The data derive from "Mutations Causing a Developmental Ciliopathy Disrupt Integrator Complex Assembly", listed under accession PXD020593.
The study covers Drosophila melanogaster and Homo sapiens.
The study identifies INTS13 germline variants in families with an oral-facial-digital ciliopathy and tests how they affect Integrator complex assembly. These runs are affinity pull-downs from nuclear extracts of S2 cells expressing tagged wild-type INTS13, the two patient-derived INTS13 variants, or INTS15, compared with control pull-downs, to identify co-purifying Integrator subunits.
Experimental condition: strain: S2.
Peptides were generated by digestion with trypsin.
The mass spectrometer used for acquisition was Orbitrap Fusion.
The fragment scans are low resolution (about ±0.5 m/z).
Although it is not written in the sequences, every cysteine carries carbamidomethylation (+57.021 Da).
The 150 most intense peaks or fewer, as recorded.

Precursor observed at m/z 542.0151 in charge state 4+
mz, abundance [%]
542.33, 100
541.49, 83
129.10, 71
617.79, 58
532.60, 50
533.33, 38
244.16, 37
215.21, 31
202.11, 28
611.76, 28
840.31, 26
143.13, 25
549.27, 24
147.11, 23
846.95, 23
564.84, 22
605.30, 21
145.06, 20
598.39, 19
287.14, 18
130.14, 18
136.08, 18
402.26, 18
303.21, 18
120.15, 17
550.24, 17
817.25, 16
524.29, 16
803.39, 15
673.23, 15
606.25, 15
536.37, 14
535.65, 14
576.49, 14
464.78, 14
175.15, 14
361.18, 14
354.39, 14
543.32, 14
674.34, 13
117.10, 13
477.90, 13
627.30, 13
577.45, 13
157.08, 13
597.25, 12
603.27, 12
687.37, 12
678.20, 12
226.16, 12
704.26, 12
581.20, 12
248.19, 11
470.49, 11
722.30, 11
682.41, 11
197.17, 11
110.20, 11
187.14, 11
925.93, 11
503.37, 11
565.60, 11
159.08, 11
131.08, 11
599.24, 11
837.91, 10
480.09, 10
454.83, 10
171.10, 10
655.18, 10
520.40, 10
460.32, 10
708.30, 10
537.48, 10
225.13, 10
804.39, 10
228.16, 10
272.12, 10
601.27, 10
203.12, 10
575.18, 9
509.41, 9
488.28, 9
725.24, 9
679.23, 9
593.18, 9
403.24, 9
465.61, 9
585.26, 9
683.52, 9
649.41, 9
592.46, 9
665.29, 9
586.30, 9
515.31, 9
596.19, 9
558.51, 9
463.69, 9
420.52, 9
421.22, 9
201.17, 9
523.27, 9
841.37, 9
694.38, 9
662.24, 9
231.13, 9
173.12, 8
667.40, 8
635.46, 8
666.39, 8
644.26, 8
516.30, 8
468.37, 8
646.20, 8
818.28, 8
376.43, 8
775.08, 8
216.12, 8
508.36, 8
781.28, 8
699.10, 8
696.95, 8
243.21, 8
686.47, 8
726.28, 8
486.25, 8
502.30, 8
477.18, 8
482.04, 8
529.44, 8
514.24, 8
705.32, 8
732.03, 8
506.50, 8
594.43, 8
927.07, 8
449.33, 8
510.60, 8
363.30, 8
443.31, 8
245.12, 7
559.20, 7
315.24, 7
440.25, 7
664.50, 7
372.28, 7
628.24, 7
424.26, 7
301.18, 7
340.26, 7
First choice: SGGLGTSGSAHTPTHGNASPFPK
Confidence in the match: firm
Molecular formula: C92H141N29O32
Theoretical neutral mass: 2164.0297 Da
Precursor error: +0.7 ppm
From protein: Activated Cdc42 kinase-like (Ack-like, Q9I7F7)
Precursor neutral mass: 2164.031 Da
Order not shown by the fragments: S1-G2, A10-H11, T12-S19, P20-F21
Assigned peaks: {"147.11": "y_1 +K", "244.16": "y_2 +P", "488.28": "y_4 +PF", "627.30": "y_12++", "775.08": "y_15++ +SAH", "803.39": "y_16++ +G", "846.95": "y_17++ +S", "925.93": "y_19++ +GT", "617.79": "y_19+++", "145.06": "b_2 +SG", "202.11": "b_3 +G", "315.24": "b_4 +L", "372.28": "b_5 +G", "704.26": "b_9", "129.10": "y_1-H2O", "117.10": "a_2", "120.15": "imm. F"}